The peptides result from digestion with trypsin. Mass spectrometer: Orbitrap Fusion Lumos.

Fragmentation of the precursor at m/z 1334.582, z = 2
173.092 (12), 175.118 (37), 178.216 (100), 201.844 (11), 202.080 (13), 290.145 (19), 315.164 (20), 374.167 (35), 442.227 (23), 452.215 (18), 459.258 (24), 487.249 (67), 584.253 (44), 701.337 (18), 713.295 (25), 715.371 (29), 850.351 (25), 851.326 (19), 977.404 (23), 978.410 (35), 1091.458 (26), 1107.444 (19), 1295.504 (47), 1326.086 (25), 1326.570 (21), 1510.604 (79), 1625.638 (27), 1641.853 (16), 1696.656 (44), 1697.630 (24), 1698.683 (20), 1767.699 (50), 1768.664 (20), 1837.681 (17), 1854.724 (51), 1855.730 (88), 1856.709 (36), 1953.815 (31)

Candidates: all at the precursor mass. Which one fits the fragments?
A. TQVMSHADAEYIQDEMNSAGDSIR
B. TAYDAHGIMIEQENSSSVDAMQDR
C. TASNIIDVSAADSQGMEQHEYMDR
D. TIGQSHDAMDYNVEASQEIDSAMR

C, which is TASNIIDVSAADSQGMEQHEYMDR.

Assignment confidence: 0.99
Assigned peaks: {"173.092": "b2", "175.118": "y1", "202.080": "internal SN", "290.145": "y2", "315.164": "internal SNI", "374.167": "b4", "459.258": "a5", "487.249": "b5", "584.253": "y4", "713.295": "y5", "715.371": "b7", "850.351": "y6", "977.404": "y17²⁺", "978.410": "y7", "1091.458": "y19²⁺", "1107.444": "y8", "1295.504": "y10", "1326.086": "p-NH3²⁺", "1510.604": "y12", "1625.638": "y13", "1696.656": "y14", "1767.699": "y15", "1837.681": "y16-NH3", "1854.724": "y16", "1855.730": "y16 iso1", "1953.815": "y17"}